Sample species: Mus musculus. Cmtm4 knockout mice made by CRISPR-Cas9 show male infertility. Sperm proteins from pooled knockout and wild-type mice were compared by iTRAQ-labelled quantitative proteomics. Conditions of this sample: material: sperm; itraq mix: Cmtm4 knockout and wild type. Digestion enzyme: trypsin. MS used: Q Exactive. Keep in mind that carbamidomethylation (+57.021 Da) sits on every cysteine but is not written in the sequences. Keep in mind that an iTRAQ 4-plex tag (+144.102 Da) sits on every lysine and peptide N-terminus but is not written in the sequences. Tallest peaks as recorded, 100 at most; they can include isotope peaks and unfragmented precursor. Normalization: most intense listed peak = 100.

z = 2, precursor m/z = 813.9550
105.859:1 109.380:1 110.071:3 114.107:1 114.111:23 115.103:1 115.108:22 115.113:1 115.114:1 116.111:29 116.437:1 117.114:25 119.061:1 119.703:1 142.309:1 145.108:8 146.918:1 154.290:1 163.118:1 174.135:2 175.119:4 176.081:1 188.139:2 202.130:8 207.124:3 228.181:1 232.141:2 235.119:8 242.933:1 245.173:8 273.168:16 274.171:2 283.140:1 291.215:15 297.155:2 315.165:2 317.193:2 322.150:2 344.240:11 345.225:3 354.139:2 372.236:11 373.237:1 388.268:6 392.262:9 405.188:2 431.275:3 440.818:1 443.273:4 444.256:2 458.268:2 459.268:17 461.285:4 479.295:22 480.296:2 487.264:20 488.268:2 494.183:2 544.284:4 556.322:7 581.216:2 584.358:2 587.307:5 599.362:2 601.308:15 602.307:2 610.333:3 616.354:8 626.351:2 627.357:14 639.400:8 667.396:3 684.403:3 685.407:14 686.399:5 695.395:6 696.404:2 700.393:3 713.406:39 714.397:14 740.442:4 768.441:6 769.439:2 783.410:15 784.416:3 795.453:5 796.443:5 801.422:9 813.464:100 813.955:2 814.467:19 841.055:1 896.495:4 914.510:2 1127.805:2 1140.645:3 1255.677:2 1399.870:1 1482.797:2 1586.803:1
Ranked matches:
1. GAVDGGLSIPHSTK - very high
Calculated monoisotopic mass: 1625.8981 Da
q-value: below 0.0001
Protein match: Large ribosomal subunit protein uL18 (Rpl5, P47962)
Position in protein: 165-178
Organism: Mus musculus
Neutral mass: 1625.895 Da
Order not fixed by the main ion series: none
Assigned peaks: 110.071 H immonium, 114.107 tag reporter, 114.111 tag reporter, 115.103 tag reporter, 115.108 tag reporter, 115.113 tag reporter, 115.114 tag reporter, 116.111 tag reporter, 117.114 tag reporter, 145.108 whole tag, 174.135 a1, 202.130 b1, 207.124 int(PH-CO), 235.119 int(PH), 245.173 a2, 273.168 b2, 274.171 b2 iso1, 291.215 y1, 315.165 int(GGLS), 322.150 int(PHS), 344.240 a3, 372.236 b3, 373.237 b3 iso1, 392.262 y2, 459.268 a4, 461.285 y3-H2O, 479.295 y3, 480.296 y3 iso1, 487.264 b4, 488.268 b4 iso1, 544.284 b5, 601.308 b6, 602.307 b6 iso1, 616.354 y4, 686.399 a7, 695.395 y5-H2O, 696.404 y5-H2O iso1, 713.406 y5, 714.397 b7, 783.410 b8-H2O, 784.416 b8-H2O iso1, 801.422 b8, 813.955 precursor++, 896.495 b9-H2O, 914.510 b9, 1140.645 y10, 1255.677 y11